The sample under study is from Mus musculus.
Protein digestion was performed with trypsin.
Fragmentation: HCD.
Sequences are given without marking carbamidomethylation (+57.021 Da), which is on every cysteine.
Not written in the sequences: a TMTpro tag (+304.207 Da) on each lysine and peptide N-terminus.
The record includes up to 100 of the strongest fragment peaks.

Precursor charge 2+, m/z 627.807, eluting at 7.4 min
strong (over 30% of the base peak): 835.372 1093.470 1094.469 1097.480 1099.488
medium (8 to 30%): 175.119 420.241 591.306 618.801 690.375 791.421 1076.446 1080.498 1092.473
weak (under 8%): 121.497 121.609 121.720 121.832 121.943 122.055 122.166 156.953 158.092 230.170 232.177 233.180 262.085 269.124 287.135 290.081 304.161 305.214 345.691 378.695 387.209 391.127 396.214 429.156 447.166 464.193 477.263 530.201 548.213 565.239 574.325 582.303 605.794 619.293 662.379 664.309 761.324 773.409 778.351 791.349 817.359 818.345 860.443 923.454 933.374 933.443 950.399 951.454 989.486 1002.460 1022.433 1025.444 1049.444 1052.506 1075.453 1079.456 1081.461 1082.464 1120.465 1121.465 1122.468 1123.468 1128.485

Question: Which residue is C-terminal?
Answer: R = arginine.

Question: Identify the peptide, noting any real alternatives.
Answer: DGNVTCER [confident, 99%]

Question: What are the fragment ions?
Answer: 158.092 (y1-NH3); 175.119 (y1); 287.135 (y2-NH3); 304.161 (y2); 305.214 (intact tag); 391.127 (int(TCE)); 420.241 (b1); 447.166 (y3-NH3); 464.193 (y3); 477.263 (b2); 548.213 (y4-NH3); 565.239 (y4); 591.306 (b3); 618.801 (precursor-H2O^2); 619.293 (precursor-NH3^2); 662.379 (a4); 664.309 (y5); 690.375 (b4); 761.324 (y6-NH3); 773.409 (b5-H2O); 778.351 (y6); 791.421 (b5); 817.359 (y7-H2O); 818.345 (y7-NH3); 835.372 (y7); 923.454 (a6); 933.443 (b6-H2O); 951.454 (b6); 1052.506 (a7); 1080.498 (b7)

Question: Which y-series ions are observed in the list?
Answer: y1, y2, y3, y4, y5, y6 and y7.

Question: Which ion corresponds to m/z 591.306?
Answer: At m/z 591.306: b3, corresponding to the first 3 residues (DGN), charge 1+.